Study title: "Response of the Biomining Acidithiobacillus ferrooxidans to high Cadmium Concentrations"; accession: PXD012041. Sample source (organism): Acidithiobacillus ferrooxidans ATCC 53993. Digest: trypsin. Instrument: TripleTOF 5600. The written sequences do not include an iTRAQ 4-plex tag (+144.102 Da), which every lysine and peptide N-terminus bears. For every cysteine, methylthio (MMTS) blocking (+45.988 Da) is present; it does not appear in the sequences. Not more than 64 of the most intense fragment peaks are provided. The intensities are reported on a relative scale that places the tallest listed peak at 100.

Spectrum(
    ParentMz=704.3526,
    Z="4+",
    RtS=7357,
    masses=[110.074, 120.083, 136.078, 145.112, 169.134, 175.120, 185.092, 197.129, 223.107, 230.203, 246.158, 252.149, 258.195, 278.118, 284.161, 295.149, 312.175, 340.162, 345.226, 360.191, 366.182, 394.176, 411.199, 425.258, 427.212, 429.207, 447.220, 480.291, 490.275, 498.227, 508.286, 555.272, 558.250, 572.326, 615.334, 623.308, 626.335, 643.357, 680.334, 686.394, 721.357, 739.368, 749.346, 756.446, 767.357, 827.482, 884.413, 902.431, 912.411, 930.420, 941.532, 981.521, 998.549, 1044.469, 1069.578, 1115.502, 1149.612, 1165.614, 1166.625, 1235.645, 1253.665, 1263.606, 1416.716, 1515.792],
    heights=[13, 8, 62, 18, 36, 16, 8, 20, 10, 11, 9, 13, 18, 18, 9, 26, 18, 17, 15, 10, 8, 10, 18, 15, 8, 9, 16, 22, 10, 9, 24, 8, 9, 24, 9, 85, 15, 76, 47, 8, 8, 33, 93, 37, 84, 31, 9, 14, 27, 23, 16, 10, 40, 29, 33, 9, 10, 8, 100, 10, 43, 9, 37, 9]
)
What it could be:
- LSYDGSYNASPVYSPAGNAIAFIHR, probability 0.99
Chemical formula: C125[13C]3H188N33[15N]O38
Monoisotopic mass: 2813.3895 Da
Matched intensity: 81%
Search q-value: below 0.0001
From protein: Tol-Pal system protein TolB (tolB, B7J3G8)
Position in protein: 321-345
Organism: Acidithiobacillus ferrooxidans
Precursor neutral mass: 2813.381 Da
Residues whose order the peaks leave open: S10-P11
Explained peaks:
y_1 175.120
y_2 312.175
y_3 425.258
y_4 572.326
y_5 643.357
y_6 756.446
y_7 827.482
y_8 941.532
y_9 998.549
y_10 1069.578
y_11 1166.625
y_12 1253.665
y_13 1416.716
y_14 1515.792
b_1 258.195
b_2 345.226
b_3 508.286
b_4 623.308
b_5 680.334
b_6 767.357
b_7 930.420
b_8 1044.469
b_9 1115.502
y_2-NH3 295.149
y_5-NH3 626.335
y_9-NH3 981.521
y_11-NH3 1149.612
y_12-H2O 1235.645
b_3-H2O 490.275
b_6-H2O 749.346
b_7-H2O 912.411
a_3 480.291
a_6 739.368
a_7 902.431
internal SP 185.092
internal PVY 360.191
internal SPVY 447.220
H immonium 110.074
F immonium 120.083
Y immonium 136.078